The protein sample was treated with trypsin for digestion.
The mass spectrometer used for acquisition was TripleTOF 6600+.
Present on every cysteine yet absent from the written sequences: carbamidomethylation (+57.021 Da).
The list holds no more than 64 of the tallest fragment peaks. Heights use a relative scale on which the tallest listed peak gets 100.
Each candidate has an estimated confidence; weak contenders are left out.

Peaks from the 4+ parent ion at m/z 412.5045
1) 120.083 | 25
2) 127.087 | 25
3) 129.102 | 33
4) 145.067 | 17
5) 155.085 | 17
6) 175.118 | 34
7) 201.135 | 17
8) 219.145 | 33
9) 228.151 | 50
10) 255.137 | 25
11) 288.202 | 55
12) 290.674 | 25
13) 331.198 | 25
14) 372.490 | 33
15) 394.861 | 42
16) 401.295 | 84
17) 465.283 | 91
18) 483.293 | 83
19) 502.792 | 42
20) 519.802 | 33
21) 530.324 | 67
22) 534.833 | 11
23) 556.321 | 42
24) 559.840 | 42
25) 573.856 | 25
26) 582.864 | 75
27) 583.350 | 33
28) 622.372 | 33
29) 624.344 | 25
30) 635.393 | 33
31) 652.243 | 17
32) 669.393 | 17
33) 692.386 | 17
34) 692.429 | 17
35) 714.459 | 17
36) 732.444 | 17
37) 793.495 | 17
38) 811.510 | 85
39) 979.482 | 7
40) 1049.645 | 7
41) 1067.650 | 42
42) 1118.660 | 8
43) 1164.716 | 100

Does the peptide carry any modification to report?
Nope.

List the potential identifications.
GSKPLPGAKPALELLR - 99%

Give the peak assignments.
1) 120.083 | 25 ?
2) 127.087 | 25 ?
3) 129.102 | 33 ?
4) 145.067 | 17 ?
5) 155.085 | 17 ?
6) 175.118 | 34 y(1)
7) 201.135 | 17 ?
8) 219.145 | 33 ?
9) 228.151 | 50 ?
10) 255.137 | 25 ?
11) 288.202 | 55 y(2)
12) 290.674 | 25 b(6)++
13) 331.198 | 25 ?
14) 372.490 | 33 ?
15) 394.861 | 42 ?
16) 401.295 | 84 ?
17) 465.283 | 91 b(5)-H2O
18) 483.293 | 83 b(5)
19) 502.792 | 42 b(11)++
20) 519.802 | 33 ?
21) 530.324 | 67 y(4)
22) 534.833 | 11 ?
23) 556.321 | 42 ?
24) 559.840 | 42 ?
25) 573.856 | 25 y(11)-H2O++
26) 582.864 | 75 y(11)++
27) 583.350 | 33 ?
28) 622.372 | 33 ?
29) 624.344 | 25 ?
30) 635.393 | 33 ?
31) 652.243 | 17 ?
32) 669.393 | 17 ?
33) 692.386 | 17 ?
34) 692.429 | 17 ?
35) 714.459 | 17 y(6)
36) 732.444 | 17 ?
37) 793.495 | 17 y(7)-H2O
38) 811.510 | 85 y(7)
39) 979.482 | 7 ?
40) 1049.645 | 7 y(10)-H2O
41) 1067.650 | 42 y(10)
42) 1118.660 | 8 ?
43) 1164.716 | 100 y(11)

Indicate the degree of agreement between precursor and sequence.
A theoretical m/z of 412.5043 puts the error at +0.6 ppm.

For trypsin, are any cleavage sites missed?
No missed sites.

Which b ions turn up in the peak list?
b5, b6 and b11.